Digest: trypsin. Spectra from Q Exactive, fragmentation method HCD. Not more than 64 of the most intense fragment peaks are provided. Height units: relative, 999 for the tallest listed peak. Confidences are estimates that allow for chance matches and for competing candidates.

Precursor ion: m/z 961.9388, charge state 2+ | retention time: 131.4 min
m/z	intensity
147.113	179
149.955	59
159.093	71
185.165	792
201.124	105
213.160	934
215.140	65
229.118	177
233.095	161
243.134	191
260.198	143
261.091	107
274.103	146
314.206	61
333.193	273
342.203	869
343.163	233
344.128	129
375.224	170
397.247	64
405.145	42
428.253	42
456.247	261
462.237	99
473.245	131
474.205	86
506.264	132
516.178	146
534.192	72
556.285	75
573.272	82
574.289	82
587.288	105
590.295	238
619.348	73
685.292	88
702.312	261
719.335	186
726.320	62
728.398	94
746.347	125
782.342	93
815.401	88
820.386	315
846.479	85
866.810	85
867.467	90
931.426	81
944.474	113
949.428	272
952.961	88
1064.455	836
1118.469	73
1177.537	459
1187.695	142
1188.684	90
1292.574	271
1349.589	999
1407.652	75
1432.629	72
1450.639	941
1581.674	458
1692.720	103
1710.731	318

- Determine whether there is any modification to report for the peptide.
  Nope.

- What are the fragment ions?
  147.11 = y1 | 159.09 = immonium W | 185.17 = a2 | 201.12 = internal DI-CO | 213.16 = b2 | 215.14 = internal LE-CO | 229.12 = internal DI | 233.10 = internal MT | 243.13 = internal LE | 261.09 = internal EM | 274.10 = internal TGD | 314.21 = a3 | 333.19 = y2 | 342.20 = b3 | 405.15 = internal MTGD | 462.24 = y3 | 473.25 = b4 | 556.29 = b5-H2O | 573.27 = y4-NH3 | 574.29 = b5 | 590.30 = y4 | 702.31 = y5-NH3 | 719.34 = y5 | 746.35 = b7 | 782.34 = y13-H2O++ | 820.39 = y6 | 931.43 = y7-H2O | 949.43 = y7 | 1064.46 = y8 | 1177.54 = y9 | 1292.57 = y10 | 1349.59 = y11 | 1432.63 = y12-H2O | 1450.64 = y12 | 1581.67 = y13 | 1692.72 = y14-H2O | 1710.73 = y14

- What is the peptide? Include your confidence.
  - VLEMTGDIDETEQEWK	99%

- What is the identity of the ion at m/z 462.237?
  The peak at m/z 462.237 is assigned to y3, which represents the last 3 residues (EWK), charge 1+.

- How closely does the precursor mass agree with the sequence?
  With a calculated m/z of 961.9380, the error comes to +0.8 ppm.

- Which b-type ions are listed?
  b2, b3, b4, b5 and b7.

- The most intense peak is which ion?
  The ion observed at m/z 1349.589 is y11. It represents the last 11 residues (GDIDETEQEWK), charge 1+.